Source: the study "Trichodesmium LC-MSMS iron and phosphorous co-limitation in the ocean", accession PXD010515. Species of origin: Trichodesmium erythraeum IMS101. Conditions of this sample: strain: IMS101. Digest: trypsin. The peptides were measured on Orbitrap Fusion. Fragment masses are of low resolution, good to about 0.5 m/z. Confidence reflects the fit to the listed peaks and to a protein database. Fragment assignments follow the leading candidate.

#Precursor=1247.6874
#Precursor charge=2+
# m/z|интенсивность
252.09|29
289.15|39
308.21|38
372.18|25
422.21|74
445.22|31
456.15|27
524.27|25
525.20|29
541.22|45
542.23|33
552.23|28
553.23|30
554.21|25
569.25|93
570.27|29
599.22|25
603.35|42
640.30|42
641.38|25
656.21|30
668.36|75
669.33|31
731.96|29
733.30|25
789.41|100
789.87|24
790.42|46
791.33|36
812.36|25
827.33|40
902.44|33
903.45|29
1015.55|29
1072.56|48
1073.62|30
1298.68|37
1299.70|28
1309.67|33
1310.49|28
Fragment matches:
y3: 289.15
y5: 445.22
y7: 603.35
y9: 789.41
y10: 902.44
y11: 1015.55
y12: 1072.56
y14: 1298.68
b3: 308.21
b4: 422.21
b5: 569.25
b6: 668.36
b12: 1309.67
b5-NH3: 552.23
a5: 541.22
a6: 640.30
b5 isotope: 570.27
b6 isotope: 669.33
y12 isotope: 1073.62
y14 isotope: 1299.70
b12 isotope: 1310.49
Possible identities:
- LGHNFVGTEQILLGLIGEGTGVAAK: 99%
Chemical formula: C112H184N30O34
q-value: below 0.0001
Source protein: ATPase AAA-2 (Tery_2437, Q112C2)
Position in protein: 23-47
Species: Trichodesmium erythraeum
Order not fixed by the main ion series: L1-H3, G7-I11, G17-E18, G19-T20, G21-V22, A23-K25